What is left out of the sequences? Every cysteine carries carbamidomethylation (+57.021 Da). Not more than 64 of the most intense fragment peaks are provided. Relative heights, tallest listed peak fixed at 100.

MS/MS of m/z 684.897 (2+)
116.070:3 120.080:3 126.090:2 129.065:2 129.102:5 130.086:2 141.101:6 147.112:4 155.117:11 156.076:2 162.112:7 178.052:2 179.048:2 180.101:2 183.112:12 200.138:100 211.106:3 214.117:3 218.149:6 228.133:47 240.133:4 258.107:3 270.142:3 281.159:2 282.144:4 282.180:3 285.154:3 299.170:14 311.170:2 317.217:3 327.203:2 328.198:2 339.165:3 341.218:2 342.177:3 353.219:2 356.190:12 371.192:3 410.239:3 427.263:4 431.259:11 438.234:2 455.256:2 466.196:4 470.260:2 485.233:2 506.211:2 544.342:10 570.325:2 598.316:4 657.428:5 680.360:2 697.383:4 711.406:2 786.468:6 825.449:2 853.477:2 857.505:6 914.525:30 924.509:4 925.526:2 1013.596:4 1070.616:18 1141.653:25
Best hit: NIAGVGAEILNVAK
Estimated confidence: very high, 99%
Mods: none | Source protein: Collagen alpha-1(XVIII) chain (COL18A1, P39060) | Observed mass: 1367.779 Da | Order not fixed by the main ion series: N1-I2
Fragment ions:
116.070 3 n/a
120.080 3 n/a
126.090 2 n/a
129.065 2 int AG
129.102 5 y1-H2O
130.086 2 y1-NH3
141.101 6 n/a
147.112 4 y1
155.117 11 n/a
156.076 2 n/a
162.112 7 n/a
178.052 2 n/a
179.048 2 n/a
180.101 2 n/a
183.112 12 n/a
200.138 100 a2
211.106 3 b2-NH3
214.117 3 int NV
218.149 6 y2
228.133 47 b2
240.133 4 n/a
258.107 3 int GAE
270.142 3 n/a
281.159 2 b3-H2O
282.144 4 b3-NH3
282.180 3 n/a
285.154 3 int NVA
299.170 14 b3
311.170 2 n/a
317.217 3 y3
327.203 2 int LNV
328.198 2 a4
339.165 3 b4-NH3
341.218 2 int ILN
342.177 3 n/a
353.219 2 n/a
356.190 12 b4
371.192 3 int GAEI
410.239 3 n/a
427.263 4 a5
431.259 11 y4
438.234 2 b5-NH3
455.256 2 b5
466.196 4 n/a
470.260 2 int EILN
485.233 2 n/a
506.211 2 n/a
544.342 10 y5
570.325 2 n/a
598.316 4 n/a
657.428 5 y6
680.360 2 n/a
697.383 4 n/a
711.406 2 n/a
786.468 6 y7
825.449 2 b9
853.477 2 n/a
857.505 6 y8
914.525 30 y9
924.509 4 n/a
925.526 2 n/a
1013.596 4 y10
1070.616 18 y11
1141.653 25 y12

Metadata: Sample from Homo sapiens. Conditions of this sample: material: urine; clinical group: healthy; extract: endogenous peptide fraction (ultrafiltrate); fraction: fraction 6; method: LC-MS/MS, Q Exactive. The spectra were recorded with HCD fragmentation.